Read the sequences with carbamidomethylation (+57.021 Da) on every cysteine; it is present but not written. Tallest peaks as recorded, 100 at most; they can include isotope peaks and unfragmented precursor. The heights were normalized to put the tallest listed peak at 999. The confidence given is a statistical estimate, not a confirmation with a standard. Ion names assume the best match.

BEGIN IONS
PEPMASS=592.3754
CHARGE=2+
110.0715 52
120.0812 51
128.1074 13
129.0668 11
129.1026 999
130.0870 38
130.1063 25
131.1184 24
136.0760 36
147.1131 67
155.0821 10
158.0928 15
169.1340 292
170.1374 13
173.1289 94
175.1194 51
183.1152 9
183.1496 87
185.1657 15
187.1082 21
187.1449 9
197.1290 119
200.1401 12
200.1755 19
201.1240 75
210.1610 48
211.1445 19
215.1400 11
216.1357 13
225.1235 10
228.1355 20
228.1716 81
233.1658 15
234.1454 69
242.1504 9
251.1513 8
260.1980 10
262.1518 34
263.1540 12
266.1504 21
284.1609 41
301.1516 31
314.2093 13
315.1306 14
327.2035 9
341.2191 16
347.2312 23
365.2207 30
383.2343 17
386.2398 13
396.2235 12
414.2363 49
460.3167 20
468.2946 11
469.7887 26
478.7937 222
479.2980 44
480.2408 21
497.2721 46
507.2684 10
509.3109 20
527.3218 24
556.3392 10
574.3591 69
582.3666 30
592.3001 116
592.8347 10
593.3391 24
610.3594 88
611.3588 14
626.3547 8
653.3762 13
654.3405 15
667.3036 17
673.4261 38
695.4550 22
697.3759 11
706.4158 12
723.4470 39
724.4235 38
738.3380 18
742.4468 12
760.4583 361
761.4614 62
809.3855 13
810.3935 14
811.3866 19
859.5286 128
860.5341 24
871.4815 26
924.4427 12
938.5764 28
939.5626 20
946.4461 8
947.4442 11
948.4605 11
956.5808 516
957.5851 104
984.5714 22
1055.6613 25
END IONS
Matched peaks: 147.1131 y1, 234.1454 y2, 347.2312 y3, 460.3167 y4, 574.3591 y5, 673.4261 y6, 760.4583 y7, 859.5286 y8, 956.5808 y9, 478.7937 y9++, 228.1716 b2, 129.1026 y1-H2O, 130.0870 y1-NH3, 216.1357 y2-H2O, 742.4468 y7-H2O, 938.5764 y9-H2O, 939.5626 y9-NH3, 469.7887 y9-H2O++, 210.1610 b2-H2O, 211.1445 b2-NH3, 200.1755 a2, 169.1340 internal VP-CO, 173.1289 internal LS-CO, 183.1152 internal LS-H2O, 187.1082 internal VS, 197.1290 internal VP, 200.1401 internal NL-CO, 201.1240 internal LS, 228.1355 internal NL, 266.1504 internal PVS-H2O, 284.1609 internal PVS, 301.1516 internal SVN, 314.2093 internal LLS, 327.2035 internal VNL, 341.2191 internal NLL, 414.2363 internal SVNL, 497.2721 internal PVSVN, 610.3594 internal PVSVNL, 130.1063 y1-H2O isotope, 170.1374 internal VP-CO isotope, 479.2980 y9++ isotope, 611.3588 internal PVSVNL isotope, 761.4614 y7 isotope, 860.5341 y8 isotope, 957.5851 y9 isotope
Sequence: KVPVSVNLLSK, probability 99%
Formula: C54H98N14O15
Error: +2.2 ppm
Intensity explained: 77%
From protein: Ribosomal L1 domain-containing protein 1 (RSL1D1, O76021)
Protein positions: 178-188
Organism: Homo sapiens
Observed mass: 1182.736 Da

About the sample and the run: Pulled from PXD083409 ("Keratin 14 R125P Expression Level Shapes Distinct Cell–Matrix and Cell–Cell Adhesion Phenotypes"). The material is from Homo sapiens. Sample details: material: integrin adhesion complexes from keratinocytes; time: 72 h culture; extract: DTBP-crosslinked integrin adhesion complex isolation, in-gel trypsin digestion. The digestion used trypsin. Instrument of acquisition: Q Exactive HF.